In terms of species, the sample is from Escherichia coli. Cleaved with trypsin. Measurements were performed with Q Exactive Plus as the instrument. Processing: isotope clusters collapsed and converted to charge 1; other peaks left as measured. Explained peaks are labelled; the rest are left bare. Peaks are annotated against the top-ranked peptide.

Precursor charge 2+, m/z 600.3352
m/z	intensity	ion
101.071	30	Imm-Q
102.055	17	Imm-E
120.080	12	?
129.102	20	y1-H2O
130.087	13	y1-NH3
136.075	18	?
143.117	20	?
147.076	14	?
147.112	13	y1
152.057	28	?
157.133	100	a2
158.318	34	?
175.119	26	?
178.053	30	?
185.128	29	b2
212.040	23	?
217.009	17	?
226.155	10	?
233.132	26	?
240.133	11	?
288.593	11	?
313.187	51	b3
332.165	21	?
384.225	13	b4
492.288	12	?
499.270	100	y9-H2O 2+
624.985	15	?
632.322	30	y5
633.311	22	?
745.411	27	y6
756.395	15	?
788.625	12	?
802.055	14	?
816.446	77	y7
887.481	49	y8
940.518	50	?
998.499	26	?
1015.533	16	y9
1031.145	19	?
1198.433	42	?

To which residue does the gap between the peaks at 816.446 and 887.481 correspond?
The gap amounts to 71.035; the matching residue is alanine (A) at residue mass 71.037.

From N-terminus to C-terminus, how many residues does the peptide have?
It has 11 residues.

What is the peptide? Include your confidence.
AIQAALDELQK [99%]

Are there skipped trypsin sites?
No missed cleavages.

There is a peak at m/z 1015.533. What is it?
The signal at m/z 1015.533 corresponds to y9, namely the last 9 residues (QAALDELQK), charge 1+.